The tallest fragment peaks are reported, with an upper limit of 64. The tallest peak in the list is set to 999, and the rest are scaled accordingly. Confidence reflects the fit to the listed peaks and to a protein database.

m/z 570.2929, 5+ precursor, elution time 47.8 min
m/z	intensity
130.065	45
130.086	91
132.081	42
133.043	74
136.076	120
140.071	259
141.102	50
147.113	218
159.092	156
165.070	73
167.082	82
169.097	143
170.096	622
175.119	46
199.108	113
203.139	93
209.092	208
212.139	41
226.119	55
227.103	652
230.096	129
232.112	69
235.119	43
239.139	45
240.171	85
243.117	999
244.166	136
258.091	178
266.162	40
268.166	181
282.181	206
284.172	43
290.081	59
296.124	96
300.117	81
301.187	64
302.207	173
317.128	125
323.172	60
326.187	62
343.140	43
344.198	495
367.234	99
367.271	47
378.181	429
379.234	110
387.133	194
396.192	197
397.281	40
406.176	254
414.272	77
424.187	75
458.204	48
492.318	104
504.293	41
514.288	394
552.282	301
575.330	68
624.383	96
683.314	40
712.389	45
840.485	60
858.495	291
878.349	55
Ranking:
- WSSPPQC[Carbamidomethyl]VGIPC[Carbamidomethyl]EPPALIPHGVLAHK (0.60)
- something else (0.40)
Observed mass: 2846.428 Da
What each peak is:
130.065	45	?
130.086	91	y1-NH3
132.081	42	?
133.043	74	immonium C(cam)
136.076	120	?
140.071	259	?
141.102	50	?
147.113	218	y1
159.092	156	immonium W
165.070	73	?
167.082	82	?
169.097	143	?
170.096	622	?
175.119	46	?
199.108	113	?
203.139	93	?
209.092	208	?
212.139	41	?
226.119	55	?
227.103	652	?
230.096	129	?
232.112	69	?
235.119	43	?
239.139	45	?
240.171	85	?
243.117	999	?
244.166	136	?
258.091	178	?
266.162	40	y2-H2O
268.166	181	?
282.181	206	?
284.172	43	y2
290.081	59	?
296.124	96	?
300.117	81	?
301.187	64	?
302.207	173	?
317.128	125	?
323.172	60	?
326.187	62	?
343.140	43	b3-H2O
344.198	495	?
367.234	99	?
367.271	47	?
378.181	429	?
379.234	110	?
387.133	194	?
396.192	197	?
397.281	40	?
406.176	254	?
414.272	77	?
424.187	75	?
458.204	48	b4
492.318	104	?
504.293	41	?
514.288	394	?
552.282	301	?
575.330	68	?
624.383	96	y6
683.314	40	b6
712.389	45	?
840.485	60	?
858.495	291	y8
878.349	55	?

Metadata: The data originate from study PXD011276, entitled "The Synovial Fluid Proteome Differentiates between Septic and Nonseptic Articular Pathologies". The sample analysed here came from Equus caballus. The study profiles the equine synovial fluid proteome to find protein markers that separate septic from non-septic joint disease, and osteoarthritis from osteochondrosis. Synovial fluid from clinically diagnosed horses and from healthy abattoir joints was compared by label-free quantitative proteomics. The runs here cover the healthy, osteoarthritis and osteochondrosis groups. Sample details: material: synovial fluid; health: osteochondrosis; extract: ProteoMiner low-abundance protein enrichment, on-bead tryptic digest. The peptides result from digestion with trypsin. The mass spectrometer was Q Exactive.